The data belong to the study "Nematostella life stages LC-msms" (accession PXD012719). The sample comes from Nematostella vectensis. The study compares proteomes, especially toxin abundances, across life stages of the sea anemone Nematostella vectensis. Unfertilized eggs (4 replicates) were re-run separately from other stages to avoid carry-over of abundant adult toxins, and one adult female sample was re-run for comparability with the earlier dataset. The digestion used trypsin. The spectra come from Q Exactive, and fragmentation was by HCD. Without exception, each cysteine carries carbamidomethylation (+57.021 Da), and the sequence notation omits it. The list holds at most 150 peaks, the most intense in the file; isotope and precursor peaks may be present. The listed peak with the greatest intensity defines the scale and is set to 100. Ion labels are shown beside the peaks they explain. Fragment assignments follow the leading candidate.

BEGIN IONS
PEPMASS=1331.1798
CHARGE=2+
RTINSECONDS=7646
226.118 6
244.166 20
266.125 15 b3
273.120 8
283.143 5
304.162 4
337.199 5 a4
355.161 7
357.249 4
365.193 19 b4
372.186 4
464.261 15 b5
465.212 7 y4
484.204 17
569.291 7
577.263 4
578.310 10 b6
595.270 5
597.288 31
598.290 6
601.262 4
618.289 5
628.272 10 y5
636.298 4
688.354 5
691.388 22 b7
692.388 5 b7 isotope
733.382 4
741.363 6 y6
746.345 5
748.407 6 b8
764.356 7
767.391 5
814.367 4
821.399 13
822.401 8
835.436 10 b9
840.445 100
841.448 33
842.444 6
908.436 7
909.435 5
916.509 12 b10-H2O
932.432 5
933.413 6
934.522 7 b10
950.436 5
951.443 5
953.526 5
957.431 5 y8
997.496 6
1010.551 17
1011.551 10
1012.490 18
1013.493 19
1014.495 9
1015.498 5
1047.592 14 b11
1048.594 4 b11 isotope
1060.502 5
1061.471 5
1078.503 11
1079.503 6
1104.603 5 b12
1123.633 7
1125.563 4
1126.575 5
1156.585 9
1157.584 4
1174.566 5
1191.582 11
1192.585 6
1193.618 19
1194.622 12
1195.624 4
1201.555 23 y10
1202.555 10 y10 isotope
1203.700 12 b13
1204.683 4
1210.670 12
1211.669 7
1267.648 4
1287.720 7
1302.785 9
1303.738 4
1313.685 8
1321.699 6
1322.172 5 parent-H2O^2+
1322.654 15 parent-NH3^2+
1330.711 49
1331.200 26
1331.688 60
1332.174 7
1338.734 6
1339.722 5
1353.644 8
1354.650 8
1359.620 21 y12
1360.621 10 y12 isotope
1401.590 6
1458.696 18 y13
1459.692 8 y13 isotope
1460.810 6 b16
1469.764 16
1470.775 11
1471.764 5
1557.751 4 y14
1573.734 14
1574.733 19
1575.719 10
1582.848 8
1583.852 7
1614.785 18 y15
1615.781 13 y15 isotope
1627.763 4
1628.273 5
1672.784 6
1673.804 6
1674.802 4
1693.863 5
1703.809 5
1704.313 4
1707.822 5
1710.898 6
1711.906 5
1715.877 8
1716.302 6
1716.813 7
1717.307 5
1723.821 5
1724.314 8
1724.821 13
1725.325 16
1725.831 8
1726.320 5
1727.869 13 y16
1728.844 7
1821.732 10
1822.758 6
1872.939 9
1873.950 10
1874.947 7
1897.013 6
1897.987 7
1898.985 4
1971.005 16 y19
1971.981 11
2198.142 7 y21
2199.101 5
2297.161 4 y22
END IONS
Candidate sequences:
1) AGHVVNIGSVLGVVGTPFSEIYCASK, good
Molecular formula: C119H189N31O36S
Explained intensity: 25%
Backbone bonds with an ion: 17 of 25
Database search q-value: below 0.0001
Source protein: Retinol dehydrogenase 8 (NEMVEDRAFT_v1g165005, A7S0P8)
Position in protein: 168-193
Taxon: Nematostella vectensis
Observed mass: 2660.345 Da
Probable second peptide in the scan: TGNVTYQWQIMQSLGIPQEEIPK (2+), giving y2 244.166, b3 273.120, y3 357.249, b4 372.186, b6 636.298, b7 764.356, y7 840.445, b8 950.436, y8 953.526, y9 1010.551, y10 1123.633, b10 1191.582, y11 1210.670, y13 1469.764, y14 1582.848, b15 1707.822, y15 1710.898